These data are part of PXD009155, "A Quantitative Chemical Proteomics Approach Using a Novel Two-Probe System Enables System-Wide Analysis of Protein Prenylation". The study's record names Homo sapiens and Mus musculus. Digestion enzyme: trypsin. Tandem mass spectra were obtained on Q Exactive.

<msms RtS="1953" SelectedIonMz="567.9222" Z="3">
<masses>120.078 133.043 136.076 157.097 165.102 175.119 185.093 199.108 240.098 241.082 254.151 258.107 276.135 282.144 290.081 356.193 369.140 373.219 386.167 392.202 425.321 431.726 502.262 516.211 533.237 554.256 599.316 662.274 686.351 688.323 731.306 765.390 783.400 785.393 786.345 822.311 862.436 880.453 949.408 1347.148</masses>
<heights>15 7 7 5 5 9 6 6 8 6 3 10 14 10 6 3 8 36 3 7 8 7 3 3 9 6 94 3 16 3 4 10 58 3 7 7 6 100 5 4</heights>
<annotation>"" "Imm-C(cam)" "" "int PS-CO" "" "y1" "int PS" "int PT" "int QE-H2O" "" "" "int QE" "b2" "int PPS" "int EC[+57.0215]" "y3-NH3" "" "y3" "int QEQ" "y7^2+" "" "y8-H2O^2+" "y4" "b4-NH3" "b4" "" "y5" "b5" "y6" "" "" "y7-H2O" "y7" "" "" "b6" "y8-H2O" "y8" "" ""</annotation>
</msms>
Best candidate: FQEQEC[+57.0215]PPSPEPTR (secure)
Elemental formula: C72H108N20O26S; Bond coverage: 10 of 13